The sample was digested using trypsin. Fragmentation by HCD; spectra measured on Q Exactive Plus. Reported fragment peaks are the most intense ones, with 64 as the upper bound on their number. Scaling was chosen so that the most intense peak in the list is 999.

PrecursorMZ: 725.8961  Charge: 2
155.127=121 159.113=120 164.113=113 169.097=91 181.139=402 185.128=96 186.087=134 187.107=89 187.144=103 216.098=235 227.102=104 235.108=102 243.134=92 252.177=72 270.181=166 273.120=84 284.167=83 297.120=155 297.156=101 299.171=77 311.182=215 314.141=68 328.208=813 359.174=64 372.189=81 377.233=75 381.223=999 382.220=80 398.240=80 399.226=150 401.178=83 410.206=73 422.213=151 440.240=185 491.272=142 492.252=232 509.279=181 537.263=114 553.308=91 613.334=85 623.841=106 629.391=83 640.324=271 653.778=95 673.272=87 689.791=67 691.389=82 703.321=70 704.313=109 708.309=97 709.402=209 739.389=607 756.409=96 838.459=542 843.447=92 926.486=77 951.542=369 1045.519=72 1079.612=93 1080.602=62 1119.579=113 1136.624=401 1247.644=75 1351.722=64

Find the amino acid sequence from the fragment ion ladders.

Precursor: m/z 725.8961; charge: 2+; neutral mass: 1449.778 Da.

Beginning at water plus a proton (19.018), read the y ions from the C-terminus:
y1 155.127: +136.109 = K(+8.01)
y2 284.167: +129.040 = E
y3 381.223: +97.056 = P
y4 509.279: +128.056 = Q
y5 640.324: +131.045 = M
y6 739.389: +99.065 = V
y7 838.459: +99.070 = V
y8 951.542: +113.083 = L/I
y9 1079.612: +128.070 = Q
y10 1136.624: +57.012 = G
y12 1351.722: +215.098 = a gap (could be N + T, or Q + S, in either order)
Subtracting the last y ion from MH+: 99.06 = V

Stepping through the b ions from the N-terminus, beginning from a proton (1.007):
b2 187.107: +186.100 = a gap (could be S + V, in either order)
b4 372.189: +185.082 = a gap (could be A + N, or G + Q, in either order)
b6 613.334: +241.145 = a gap (could be L/I + Q, in either order)

The complement of y 1351.722 lies 87.04 from b 187.107: S
The complement of y 1136.624 lies 128.06 from b 187.107: Q

Answer: the peptide is VSQGQLVVMQPEK(+8), with calculated mass 1449.774 Da. The masses do not tell L from I, so that choice is not read from the ladders.

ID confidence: 99%
Assignments: 155.127 = y1, 284.167 = y2, 381.223 = y3, 509.279 = y4, 640.324 = y5, 739.389 = y6, 838.459 = y7, 951.542 = y8, 1079.612 = y9, 1136.624 = y10, 1351.722 = y12, 187.107 = b2, 372.189 = b4, 613.334 = b6, 491.272 = y4-18, 492.252 = y4-17, 1247.644 = y11-17, 623.841 = y11-18^2, 169.097 = b2-18, 297.156 = b3-18, 159.113 = a2, 186.087 = internal-QG, 216.098 = internal-SQ, 227.102 = internal-PE, 273.120 = internal-SQG, 299.171 = internal-GQL, 359.174 = internal-VMQ, 398.240 = internal-GQLV, 401.178 = internal-SQGQ